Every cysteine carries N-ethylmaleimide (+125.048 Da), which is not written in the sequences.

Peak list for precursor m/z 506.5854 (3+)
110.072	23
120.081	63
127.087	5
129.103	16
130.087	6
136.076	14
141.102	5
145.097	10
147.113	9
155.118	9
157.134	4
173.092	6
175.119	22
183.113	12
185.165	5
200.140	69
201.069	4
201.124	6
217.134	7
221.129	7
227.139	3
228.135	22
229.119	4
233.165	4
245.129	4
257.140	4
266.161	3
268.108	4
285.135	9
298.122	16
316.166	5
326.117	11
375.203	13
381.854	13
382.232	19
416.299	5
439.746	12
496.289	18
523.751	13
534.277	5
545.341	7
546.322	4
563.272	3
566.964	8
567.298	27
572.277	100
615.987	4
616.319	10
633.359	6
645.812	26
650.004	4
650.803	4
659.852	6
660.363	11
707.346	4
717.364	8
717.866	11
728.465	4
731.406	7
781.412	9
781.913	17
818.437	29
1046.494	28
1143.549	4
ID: NLFPCSADEIKR (99%)
Calculated monoisotopic mass: 1516.7344 Da
Error: -0.0 ppm
Source protein: Rho GTPase activating protein at 15B, isoform C (RhoGAP15B, Q9VX92)
Residues: 1279-1290
Protein's organism: Drosophila melanogaster
Marked peaks: {"175.119": "y1", "416.299": "y3", "545.341": "y4", "660.363": "y5", "731.406": "y6", "818.437": "y7", "1046.494": "y8", "523.751": "y8 2+", "1143.549": "y9", "572.277": "y9 2+", "381.854": "y9 3+", "645.812": "y10 2+", "228.135": "b2", "375.203": "b3", "563.272": "y9-H2O 2+", "200.140": "a2", "217.134": "int FP-CO", "245.129": "int FP", "298.122": "int PC-CO", "326.117": "int PC", "120.081": "imm(F)"}

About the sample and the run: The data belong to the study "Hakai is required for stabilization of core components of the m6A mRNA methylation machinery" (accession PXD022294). Sample source (organism): Drosophila melanogaster. The sample: strain: S2R+; material: cells; genotype: control knockdown (lacZ dsRNA). Digestion protease: trypsin. Setup: Q Exactive Plus, HCD.